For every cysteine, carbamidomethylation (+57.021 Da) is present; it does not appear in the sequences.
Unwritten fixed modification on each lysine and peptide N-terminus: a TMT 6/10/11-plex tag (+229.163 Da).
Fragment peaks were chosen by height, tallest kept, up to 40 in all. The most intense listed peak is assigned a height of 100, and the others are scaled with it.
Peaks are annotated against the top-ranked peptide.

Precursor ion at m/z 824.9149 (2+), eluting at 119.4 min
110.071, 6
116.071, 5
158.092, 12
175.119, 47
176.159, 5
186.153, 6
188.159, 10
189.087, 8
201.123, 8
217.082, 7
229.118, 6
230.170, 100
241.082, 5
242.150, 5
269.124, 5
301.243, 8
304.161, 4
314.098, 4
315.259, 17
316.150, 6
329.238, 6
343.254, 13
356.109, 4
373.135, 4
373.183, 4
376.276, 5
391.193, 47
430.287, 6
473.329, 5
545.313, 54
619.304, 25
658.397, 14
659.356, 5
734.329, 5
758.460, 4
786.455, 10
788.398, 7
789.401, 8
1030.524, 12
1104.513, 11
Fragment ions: y1 +R 175.119 | y2 +E 304.161 | y3 +S 391.193 | y5 +LD 619.304 | y6 +D 734.329 | y9 +LQE 1104.513 | b1 +I 343.254 | b2 +S 430.287 | b3 +D 545.313 | b4 +L 658.397 | b5 +Q 786.455 | b7 +ED 1030.524 | y1-NH3 158.092 | y3-H2O 373.183 | a1 315.259 | a5 758.460 | internal SE-CO 189.087 | internal DL-CO 201.123 | internal SE 217.082 | internal DL 229.118 | internal LQ 242.150 | internal SDL 316.150 | internal QED 373.135 | intact tag 230.170
Best match: ISDLQEDLDSER
Assignment confidence: 0.99
Mods: only the fixed ones
Chemical formula: C65[13C]4H114N17[15N]O28
Cleavages seen: 10 of 11
Neutral mass: 1647.815 Da
Order taken from the database: L8-D9

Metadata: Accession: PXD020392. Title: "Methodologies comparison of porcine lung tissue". Sample species: Sus scrofa domesticus. The sample: material: lung tissue; tmt mix: control and hydrogen sulfide inhalation lung samples; fraction: fraction 4. Digestion: trypsin. Recorded with HCD fragmentation (instrument: Orbitrap Fusion Lumos).